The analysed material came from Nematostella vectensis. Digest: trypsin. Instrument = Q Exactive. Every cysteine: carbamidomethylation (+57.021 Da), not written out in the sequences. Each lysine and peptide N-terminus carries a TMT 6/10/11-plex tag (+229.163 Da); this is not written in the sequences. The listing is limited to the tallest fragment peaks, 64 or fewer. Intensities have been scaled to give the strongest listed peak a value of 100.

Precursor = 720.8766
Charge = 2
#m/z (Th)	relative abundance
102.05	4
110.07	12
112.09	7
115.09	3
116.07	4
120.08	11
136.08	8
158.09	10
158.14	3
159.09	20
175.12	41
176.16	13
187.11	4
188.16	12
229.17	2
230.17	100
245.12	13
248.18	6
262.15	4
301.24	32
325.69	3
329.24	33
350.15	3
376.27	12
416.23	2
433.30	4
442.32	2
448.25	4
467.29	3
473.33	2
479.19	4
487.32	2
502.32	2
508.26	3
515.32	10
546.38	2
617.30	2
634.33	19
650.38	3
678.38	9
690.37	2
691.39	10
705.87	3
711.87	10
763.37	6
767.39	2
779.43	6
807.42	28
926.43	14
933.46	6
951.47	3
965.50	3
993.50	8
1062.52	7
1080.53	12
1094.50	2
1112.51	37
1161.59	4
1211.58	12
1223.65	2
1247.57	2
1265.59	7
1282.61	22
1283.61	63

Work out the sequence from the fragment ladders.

The uncharged mass of the precursor at m/z 720.8766 (2+) is 1439.739 Da.

y series, C-terminal end first, starting from the mass of water plus a proton (19.018):
y1 175.12: +156.10 = R
y2 262.15: +87.03 = S
y4 448.25: +186.10 = a gap that fits S + V (order open)
y5 634.33: +186.08 = W
y6 763.37: +129.04 = E
y7 926.43: +163.06 = Y
y8 1112.51: +186.08 = W
Taking the last y ion from MH+ leaves 328.24 = V with the terminal +229.16

b fragments, read from the N-terminus, starting with one proton (1.007):
b1 329.24: +328.23 = V with the terminal +229.16
b2 515.32: +186.08 = W
b3 678.38: +163.06 = Y
b4 807.42: +129.04 = E
b5 993.50: +186.08 = W
b6 1080.53: +87.03 = S
What is left from the last b ion to MH+ less water: 342.21 = a gap of unknown composition

Across the two ladders, b 1080.53 to the complement of y 262.15: 99.07 = V

The peptide assignment is VWYEWSVSR, for which the calculated mass is 1439.740 Da.

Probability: 99%
Peak labels:
- 102.05: imm. E
- 112.09: imm. R-NH3
- 136.08: imm. Y
- 158.09: y1-NH3
- 159.09: imm. W
- 175.12: y1
- 187.11: internal SV
- 230.17: cleaved tag
- 245.12: y2-NH3
- 262.15: y2
- 301.24: a1
- 329.24: b1
- 350.15: internal WY
- 448.25: y4
- 479.19: internal WYE
- 487.32: a2
- 515.32: b2
- 617.30: y5-NH3
- 634.33: y5
- 650.38: a3
- 678.38: b3
- 711.87: precursor-H2O^2
- 763.37: y6
- 779.43: a4
- 807.42: b4
- 926.43: y7
- 965.50: a5
- 993.50: b5
- 1062.52: b6-H2O
- 1080.53: b6
- 1094.50: y8-H2O
- 1112.51: y8
- 1161.59: b7-H2O